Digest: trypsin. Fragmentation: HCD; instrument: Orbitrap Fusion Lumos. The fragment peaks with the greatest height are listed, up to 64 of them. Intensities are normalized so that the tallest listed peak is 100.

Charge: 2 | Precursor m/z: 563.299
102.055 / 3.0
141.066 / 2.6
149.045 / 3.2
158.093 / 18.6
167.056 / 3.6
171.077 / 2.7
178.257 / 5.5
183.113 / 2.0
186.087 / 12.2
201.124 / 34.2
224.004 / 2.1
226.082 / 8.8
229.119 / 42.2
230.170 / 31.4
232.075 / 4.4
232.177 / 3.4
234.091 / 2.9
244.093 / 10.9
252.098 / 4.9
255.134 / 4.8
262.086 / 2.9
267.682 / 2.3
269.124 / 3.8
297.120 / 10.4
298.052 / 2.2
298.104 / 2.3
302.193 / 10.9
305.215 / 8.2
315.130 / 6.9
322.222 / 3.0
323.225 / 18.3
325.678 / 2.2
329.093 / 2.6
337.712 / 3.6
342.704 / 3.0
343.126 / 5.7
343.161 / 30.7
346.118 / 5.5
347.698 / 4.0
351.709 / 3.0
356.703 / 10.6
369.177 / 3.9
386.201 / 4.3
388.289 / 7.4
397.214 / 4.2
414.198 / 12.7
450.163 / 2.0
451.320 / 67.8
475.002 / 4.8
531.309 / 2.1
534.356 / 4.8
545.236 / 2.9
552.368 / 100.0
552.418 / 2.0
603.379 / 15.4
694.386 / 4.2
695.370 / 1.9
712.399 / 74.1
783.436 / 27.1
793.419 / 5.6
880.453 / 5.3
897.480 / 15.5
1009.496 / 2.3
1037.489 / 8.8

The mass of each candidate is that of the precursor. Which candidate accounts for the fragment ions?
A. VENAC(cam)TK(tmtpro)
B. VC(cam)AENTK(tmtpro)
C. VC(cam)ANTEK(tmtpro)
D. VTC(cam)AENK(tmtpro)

A, sequence VENAC(cam)TK(tmtpro). The b and y ions that match come to 8 for A, 2 for B, 1 for C and 2 for D.

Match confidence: 0.98
Fragment annotation: 552.368 = y2+, 712.399 = y3+, 451.320 = y1+, 229.119 = b2+, 201.124 = a2+, 343.161 = b3+, 783.436 = y4+, 158.093 = internal NA-CO, 897.480 = y5+, 414.198 = b4+, 186.087 = internal NA, 244.093 = internal EN, 297.120 = internal ENA-H2O, 226.082 = internal EN-H2O, 305.215 = whole tag, 315.130 = internal ENA, 346.118 = internal NAC(cam), 880.453 = y5-NH3+, 534.356 = y2-H2O+, 232.075 = internal AC(cam), 386.201 = a4+, 694.386 = y3-H2O+, 102.055 = imm(E), 262.086 = internal C(cam)T, 234.091 = internal C(cam)T-CO, 1009.496 = y6-NH3+, 695.370 = y3-NH3+